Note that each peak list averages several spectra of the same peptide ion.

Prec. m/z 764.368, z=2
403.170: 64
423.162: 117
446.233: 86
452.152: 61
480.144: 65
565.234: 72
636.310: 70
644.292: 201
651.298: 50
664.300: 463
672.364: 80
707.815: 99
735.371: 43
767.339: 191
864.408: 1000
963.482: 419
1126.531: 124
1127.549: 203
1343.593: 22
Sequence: LAGC(+57.02)YVVGC(+57.02)AGTTAK (prob. 90%)
Elemental formula: C64H106N18O21S2 | Share of listed intensity explained: 71% | Cleavages seen: 5 of 14
Marked peaks:
- 423.162: C(+57.02)YV internal
- 452.152: AGC(+57.02)Y internal
- 565.234: b5
- 636.310: a6
- 664.300: b6
- 707.815: y14 2+
- 864.408: y9
- 963.482: y10
- 1126.531: y11
- 1343.593: y13

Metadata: Material from Zea mays was analysed. The fragments were produced by CID.